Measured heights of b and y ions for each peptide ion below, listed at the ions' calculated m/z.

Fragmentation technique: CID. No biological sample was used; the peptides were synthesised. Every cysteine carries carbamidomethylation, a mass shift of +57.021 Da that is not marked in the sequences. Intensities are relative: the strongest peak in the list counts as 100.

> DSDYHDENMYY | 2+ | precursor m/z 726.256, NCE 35
(318.093, 1) "b3"
(345.145, 24) "y2"
(367.125, 1) "b6(2+)"
(476.185, 1) "y3"
(481.157, 1) "b4"
(486.182, 1) "y7(2+)"
(554.188, 13) "b9(2+)"
(590.228, 2) "y4"
(618.215, 12) "b5"
(625.227, 1) "y9(2+)"
(635.719, 100) "b10(2+)"
(668.743, 1) "y10(2+)"
(719.271, 1) "y5"
(834.297, 1) "y6"
(862.285, 4) "b7"
(971.356, 1) "y7"
(976.328, 5) "b8"
(1107.368, 65) "b9"
(1134.420, 1) "y8"
(1249.447, 1) "y9"
(1270.432, 21) "b10"

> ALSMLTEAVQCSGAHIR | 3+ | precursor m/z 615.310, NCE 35
(175.119, 1) "y1"
(185.128, 2) "b2"
(213.135, 1) "y3(2+)"
(272.160, 2) "b3"
(277.164, 1) "y5(2+)"
(288.203, 1) "y2"
(320.680, 1) "y6(2+)"
(400.695, 1) "y7(2+)"
(403.201, 1) "b4"
(425.262, 1) "y3"
(464.725, 2) "y8(2+)"
(496.299, 1) "y4"
(514.259, 3) "y9(2+)"
(516.285, 4) "b5"
(549.777, 5) "y10(2+)"
(553.320, 1) "y5"
(614.299, 1) "y11(2+)"
(640.353, 1) "y6"
(664.822, 29) "y12(2+)"
(721.364, 21) "y13(2+)"
(746.375, 1) "b7"
(786.885, 11) "y14(2+)"
(800.383, 2) "y7"
(817.412, 1) "b8"
(830.401, 100) "y15(2+)"
(835.405, 1) "b16(2+)"
(916.481, 1) "b9"
(928.442, 1) "y8"
(1027.510, 1) "y9"
(1044.539, 1) "b10"
(1098.547, 1) "y10"
(1204.570, 1) "b11"
(1291.602, 1) "b12"
(1556.720, 1) "b15"

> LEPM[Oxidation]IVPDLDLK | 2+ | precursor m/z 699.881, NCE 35
(243.134, 1) "b2"
(260.197, 1) "y2"
(340.187, 1) "b3"
(375.224, 1) "y3"
(400.232, 1) "y7(2+)"
(487.222, 1) "b4"
(488.308, 1) "y4"
(530.291, 1) "y9(2+)"
(578.818, 100) "y10(2+)"
(600.306, 1) "b5"
(603.335, 1) "y5"
(643.339, 1) "y11(2+)"
(699.375, 1) "b6"
(700.388, 1) "y6"
(796.427, 1) "b7"
(799.456, 2) "y7"
(911.454, 1) "b8"
(912.540, 1) "y8"
(1024.538, 1) "b9"
(1059.575, 1) "y9"
(1139.565, 1) "b10"
(1156.628, 2) "y10"
(1252.649, 1) "b11"
(1285.671, 1) "y11"

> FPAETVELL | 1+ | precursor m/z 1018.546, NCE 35
(316.166, 2) "b3"
(374.229, 1) "y3"
(445.208, 11) "b4"
(473.297, 2) "y4"
(546.256, 9) "b5"
(574.345, 2) "y5"
(645.324, 30) "b6"
(703.387, 3) "y6"
(774.367, 64) "b7"
(774.424, 64) "y7"
(871.477, 4) "y8"
(887.451, 100) "b8"

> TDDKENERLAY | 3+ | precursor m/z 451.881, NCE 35
(182.081, 27) "y1"
(217.082, 16) "b2"
(230.606, 1) "b4(2+)"
(253.118, 5) "y2"
(295.127, 1) "b5(2+)"
(332.109, 2) "b3"
(352.148, 1) "b6(2+)"
(366.202, 1) "y3"
(383.198, 1) "y6(2+)"
(416.670, 2) "b7(2+)"
(447.719, 1) "y7(2+)"
(460.204, 1) "b4"
(494.720, 5) "b8(2+)"
(511.767, 7) "y8(2+)"
(522.303, 8) "y4"
(551.262, 12) "b9(2+)"
(569.280, 100) "y9(2+)"
(586.781, 70) "b10(2+)"
(589.246, 1) "b5"
(626.794, 51) "y10(2+)"
(651.346, 2) "y5"
(703.289, 1) "b6"
(765.389, 1) "y6"
(832.332, 1) "b7"
(894.432, 1) "y7"
(988.433, 1) "b8"

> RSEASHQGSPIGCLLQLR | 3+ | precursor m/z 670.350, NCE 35
(244.140, 5) "b2"
(265.176, 2) "y4(2+)"
(266.130, 4) "b5(2+)"
(288.203, 6) "y2"
(334.659, 8) "b6(2+)"
(373.183, 9) "b3"
(398.688, 51) "b7(2+)"
(416.262, 20) "y3"
(427.199, 38) "b8(2+)"
(430.245, 2) "y7(2+)"
(444.220, 14) "b4"
(470.715, 67) "b9(2+)"
(519.242, 8) "b10(2+)"
(529.346, 26) "y4"
(531.252, 21) "b5"
(535.313, 75) "y9(2+)"
(575.784, 46) "b11(2+)"
(578.829, 31) "y10(2+)"
(604.294, 28) "b12(2+)"
(607.340, 11) "y11(2+)"
(642.430, 60) "y5"
(668.311, 1) "b6"
(684.310, 8) "b13(2+)"
(740.852, 23) "b14(2+)"
(783.414, 19) "y14(2+)"
(796.370, 16) "b7"
(797.394, 22) "b15(2+)"
(802.460, 30) "y6"
(818.933, 15) "y15(2+)"
(853.391, 11) "b8"
(859.482, 100) "y7"
(861.423, 33) "b16(2+)"
(917.965, 9) "b17(2+)"
(940.423, 41) "b9"
(972.566, 16) "y8"
(1037.476, 1) "b10"
(1069.619, 93) "y9"
(1150.560, 3) "b11"
(1156.651, 11) "y10"
(1207.581, 1) "b12"
(1213.672, 23) "y11"
(1341.731, 3) "y12"
(1721.839, 1) "b16"

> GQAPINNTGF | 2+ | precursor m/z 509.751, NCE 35
(166.086, 15) "y1"
(186.087, 17) "b2"
(223.108, 10) "y2"
(257.124, 53) "b3"
(324.155, 13) "y3"
(354.177, 9) "b4"
(438.198, 42) "y4"
(467.261, 81) "b5"
(552.241, 80) "y5"
(581.304, 39) "b6"
(665.325, 5) "y6"
(695.347, 12) "b7"
(762.378, 100) "y7"
(796.395, 11) "b8"
(833.415, 1) "y8"
(853.416, 23) "b9"

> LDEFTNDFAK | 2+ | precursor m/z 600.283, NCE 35
(218.150, 5) "y2"
(229.118, 37) "b2"
(348.172, 1) "y6(2+)"
(358.161, 26) "b3"
(365.218, 15) "y3"
(421.706, 1) "y7(2+)"
(480.245, 13) "y4"
(486.227, 12) "y8(2+)"
(505.229, 22) "b4"
(543.741, 3) "y9(2+)"
(594.288, 16) "y5"
(606.277, 3) "b5"
(695.336, 100) "y6"
(720.320, 3) "b6"
(835.347, 7) "b7"
(842.404, 77) "y7"
(971.447, 74) "y8"
(982.415, 4) "b8"
(1053.452, 8) "b9"
(1086.474, 16) "y9"

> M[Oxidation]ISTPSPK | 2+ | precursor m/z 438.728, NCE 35
(147.113, 1) "y1"
(214.629, 1) "y4(2+)"
(244.166, 4) "y2"
(261.127, 24) "b2"
(265.153, 1) "y5(2+)"
(308.669, 1) "y6(2+)"
(331.198, 2) "y3"
(348.159, 6) "b3"
(428.250, 13) "y4"
(449.206, 1) "b4"
(529.298, 14) "y5"
(546.259, 1) "b5"
(616.330, 100) "y6"
(633.291, 1) "b6"
(729.414, 5) "y7"
(730.344, 2) "b7"

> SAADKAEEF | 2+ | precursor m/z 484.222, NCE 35
(159.076, 21) "b2"
(166.086, 24) "y1"
(230.114, 8) "b3"
(237.121, 1) "b5(2+)"
(272.640, 1) "b6(2+)"
(295.129, 10) "y2"
(312.155, 1) "y5(2+)"
(337.161, 1) "b7(2+)"
(345.140, 7) "b4"
(369.669, 1) "y6(2+)"
(401.682, 9) "b8(2+)"
(405.187, 13) "y7(2+)"
(424.171, 3) "y3"
(440.706, 3) "y8(2+)"
(473.235, 4) "b5"
(495.209, 2) "y4"
(544.273, 4) "b6"
(623.304, 8) "y5"
(673.315, 40) "b7"
(738.330, 24) "y6"
(802.358, 64) "b8"
(809.368, 100) "y7"
(880.405, 1) "y8"

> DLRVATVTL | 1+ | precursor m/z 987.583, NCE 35
(385.219, 2) "b3"
(433.266, 1) "y4"
(484.288, 1) "b4"
(504.303, 6) "y5"
(555.325, 1) "b5"
(603.371, 1) "y6"
(656.373, 7) "b6"
(755.441, 3) "b7"
(759.472, 8) "y7"
(856.489, 20) "b8"
(872.556, 100) "y8"